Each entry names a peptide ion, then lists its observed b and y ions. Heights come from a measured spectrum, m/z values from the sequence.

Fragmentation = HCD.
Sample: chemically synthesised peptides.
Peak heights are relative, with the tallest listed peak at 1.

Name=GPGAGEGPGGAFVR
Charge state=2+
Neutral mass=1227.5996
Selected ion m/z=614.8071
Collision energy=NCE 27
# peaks
155.081 (0.12) "b2",
175.119 (0.10) "y1",
212.103 (0.20) "b3",
274.187 (0.04) "y2",
283.140 (0.37) "b4",
340.162 (0.17) "b5",
352.198 (0.03) "y7(2+)",
380.709 (0.03) "y8(2+)",
421.256 (0.06) "y3",
469.204 (0.24) "b6",
473.741 (0.02) "y10(2+)",
492.293 (0.03) "y4",
509.259 (0.04) "y11(2+)",
526.226 (0.11) "b7",
537.770 (0.04) "y12(2+)",
549.314 (0.07) "y5",
586.296 (0.30) "y13(2+)",
680.300 (0.01) "b9",
703.389 (0.52) "y7",
737.321 (0.01) "b10",
760.410 (1.00) "y8",
808.358 (0.03) "b11",
889.453 (0.27) "y9",
946.474 (0.86) "y10",
955.427 (0.02) "b12",
1017.511 (0.11) "y11",
1054.495 (0.04) "b13",
1074.533 (0.30) "y12"

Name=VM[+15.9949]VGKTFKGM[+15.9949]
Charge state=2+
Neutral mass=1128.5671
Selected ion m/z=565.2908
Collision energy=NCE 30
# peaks
247.111 (1.00) "b2",
346.180 (0.17) "b3",
392.705 (0.04) "y7(2+)",
403.201 (0.05) "b4",
442.239 (0.19) "y8(2+)",
482.768 (0.13) "b9(2+)",
515.757 (0.67) "y9(2+)",
531.296 (0.02) "b5",
599.286 (0.24) "y5",
727.381 (0.09) "y6",
784.402 (0.59) "y7",
883.471 (0.86) "y8",
1030.506 (0.03) "y9"

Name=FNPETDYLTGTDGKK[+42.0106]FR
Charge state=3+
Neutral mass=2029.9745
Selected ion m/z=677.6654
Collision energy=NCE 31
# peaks
175.119 (0.08) "y1",
262.119 (0.37) "b2",
322.187 (0.03) "y2",
339.208 (0.09) "y5(2+)",
447.246 (0.03) "y7(2+)",
475.756 (0.04) "y8(2+)",
492.293 (0.16) "y3",
526.280 (0.21) "y9(2+)",
582.822 (0.13) "y10(2+)",
664.354 (0.27) "y11(2+)",
677.409 (0.34) "y5",
721.867 (0.16) "y12(2+)",
772.391 (0.58) "y13(2+)",
792.436 (0.09) "y6",
836.912 (0.27) "y14(2+)",
885.439 (1.00) "y15(2+)",
893.484 (0.09) "y7",
950.505 (0.42) "y8",
1051.553 (0.56) "y9",
1164.637 (0.18) "y10",
1327.700 (0.09) "y11",
1442.727 (0.04) "y12",
1543.775 (0.04) "y13"

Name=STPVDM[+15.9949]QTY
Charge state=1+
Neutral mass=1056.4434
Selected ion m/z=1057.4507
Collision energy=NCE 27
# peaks
411.187 (0.03) "y3",
500.235 (0.01) "b5",
558.223 (0.08) "y4",
647.271 (0.06) "b6",
673.250 (0.06) "y5",
775.329 (0.09) "b7",
869.371 (1.00) "y7",
876.377 (0.10) "b8"

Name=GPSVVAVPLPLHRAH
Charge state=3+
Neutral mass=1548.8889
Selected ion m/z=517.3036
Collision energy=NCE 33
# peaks
155.081 (0.31) "b2",
156.077 (0.16) "y1",
227.114 (0.03) "y2",
242.114 (0.31) "b3",
260.641 (0.05) "y4(2+)",
317.183 (0.02) "y5(2+)",
341.182 (0.08) "b4",
365.709 (1.00) "y6(2+)",
383.215 (0.08) "y3",
422.251 (0.12) "y7(2+)",
440.250 (0.02) "b5",
470.777 (0.77) "y8(2+)",
511.287 (0.04) "b6",
555.830 (0.09) "y10(2+)",
605.364 (0.12) "y11(2+)",
610.356 (0.06) "b7",
633.358 (0.07) "y5",
654.899 (0.02) "y12(2+)",
698.415 (0.03) "y13(2+)",
730.411 (0.68) "y6",
843.495 (0.06) "y7",
940.548 (0.60) "y8",
1039.616 (0.02) "y9",
1110.653 (0.03) "y10"